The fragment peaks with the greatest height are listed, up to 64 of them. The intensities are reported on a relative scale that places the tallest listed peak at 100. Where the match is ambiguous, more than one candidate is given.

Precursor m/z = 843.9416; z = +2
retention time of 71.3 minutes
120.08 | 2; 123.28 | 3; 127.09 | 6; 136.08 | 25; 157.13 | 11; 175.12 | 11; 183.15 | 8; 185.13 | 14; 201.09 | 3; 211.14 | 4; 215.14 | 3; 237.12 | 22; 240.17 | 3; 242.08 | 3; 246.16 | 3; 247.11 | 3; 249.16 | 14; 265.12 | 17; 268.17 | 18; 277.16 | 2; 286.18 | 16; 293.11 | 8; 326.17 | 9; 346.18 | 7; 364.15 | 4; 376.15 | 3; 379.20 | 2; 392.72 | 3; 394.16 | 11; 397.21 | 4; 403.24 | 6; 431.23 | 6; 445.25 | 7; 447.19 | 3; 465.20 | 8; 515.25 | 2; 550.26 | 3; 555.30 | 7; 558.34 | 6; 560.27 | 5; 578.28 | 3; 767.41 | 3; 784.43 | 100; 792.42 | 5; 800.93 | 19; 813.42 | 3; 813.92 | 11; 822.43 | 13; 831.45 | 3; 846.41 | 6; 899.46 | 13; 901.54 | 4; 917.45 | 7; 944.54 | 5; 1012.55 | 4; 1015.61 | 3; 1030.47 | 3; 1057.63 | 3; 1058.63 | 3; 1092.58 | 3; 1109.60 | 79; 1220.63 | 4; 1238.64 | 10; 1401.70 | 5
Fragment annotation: 136.08 imm(Y); 157.13 a(2); 175.12 y(1); 183.15 internal PI-CO; 185.13 b(2); 211.14 internal PI; 215.14 internal LT; 237.12 internal TY-CO; 247.11 internal TY-H2O; 265.12 internal TY; 268.17 b(3)-H2O; 286.18 b(3); 293.11 internal YE; 326.17 internal PID; 346.18 y(3); 376.15 internal TYE-H2O; 392.72 y(7) 2+; 394.16 internal TYE; 431.23 b(4)-H2O; 445.25 y(4); 555.30 y(10) 2+; 558.34 y(5); 560.27 b(5)-H2O; 578.28 b(5); 767.41 y(7)-NH3; 784.43 y(7); 899.46 y(8); 1012.55 y(9); 1092.58 y(10)-NH3; 1109.60 y(10); 1220.63 y(11)-H2O; 1238.64 y(11); 1401.70 y(12)
Possible sequences:
1. ALTYEPIDPEIVGNR | 99%
PTMs: none
Chemical formula: C75H119N19O25
Share of listed intensity explained: 74%
Neutral mass: 1685.869 Da
Termini: one end was not made by the enzyme
Residues whose order the peaks leave open: A1-L2, P9-E10, G13-N14

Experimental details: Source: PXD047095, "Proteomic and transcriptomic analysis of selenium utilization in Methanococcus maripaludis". Sample: Methanococcus maripaludis. The sample: strain: JJ (DSM 2067); genome: CP026606; material: cells; medium: McSe medium. The proteins had been digested by trypsin. MS instrument: Q Exactive | fragmentation: HCD.